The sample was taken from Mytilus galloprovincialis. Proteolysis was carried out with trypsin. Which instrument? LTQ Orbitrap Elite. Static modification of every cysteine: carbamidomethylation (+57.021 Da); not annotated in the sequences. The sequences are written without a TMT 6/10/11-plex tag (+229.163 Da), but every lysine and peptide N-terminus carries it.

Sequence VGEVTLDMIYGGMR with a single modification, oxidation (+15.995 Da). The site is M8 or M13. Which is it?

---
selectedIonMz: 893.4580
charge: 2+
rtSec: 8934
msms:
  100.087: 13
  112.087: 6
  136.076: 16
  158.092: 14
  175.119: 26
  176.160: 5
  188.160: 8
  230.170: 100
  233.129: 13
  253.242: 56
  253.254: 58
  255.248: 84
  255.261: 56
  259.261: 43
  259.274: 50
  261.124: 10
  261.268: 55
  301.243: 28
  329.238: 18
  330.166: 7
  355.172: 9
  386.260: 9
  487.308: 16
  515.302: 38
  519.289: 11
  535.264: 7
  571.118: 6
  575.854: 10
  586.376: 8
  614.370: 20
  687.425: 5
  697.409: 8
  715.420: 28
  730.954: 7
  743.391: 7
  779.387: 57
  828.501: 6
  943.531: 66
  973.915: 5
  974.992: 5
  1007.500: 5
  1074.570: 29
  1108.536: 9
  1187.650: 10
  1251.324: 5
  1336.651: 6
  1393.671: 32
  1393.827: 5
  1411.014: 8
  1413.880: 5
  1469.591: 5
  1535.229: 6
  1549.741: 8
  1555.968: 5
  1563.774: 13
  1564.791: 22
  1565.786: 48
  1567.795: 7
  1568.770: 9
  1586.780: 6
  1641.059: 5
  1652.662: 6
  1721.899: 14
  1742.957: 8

The site that agrees with b8 at 1074.570 and b9 at 1187.650 is M13 and not M8. Localized to M13: VGEVTLDMIYGGM[Oxidation]R.

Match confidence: firm
Peak identities: 112.087 = immonium R-NH3, 136.076 = immonium Y, 158.092 = y1-NH3, 175.119 = y1, 230.170 = whole tag, 301.243 = a1, 329.238 = b1, 330.166 = internal EVT, 386.260 = b2, 487.308 = a3, 515.302 = b3, 535.264 = y5-CH4SO, 586.376 = a4, 614.370 = b4, 687.425 = a5, 697.409 = b5-H2O, 715.420 = b5, 779.387 = y7-CH4SO, 828.501 = b6, 943.531 = b7, 1007.500 = y9-CH4SO, 1074.570 = b8, 1187.650 = b9, 1336.651 = y12-CH4SO, 1393.671 = y13-CH4SO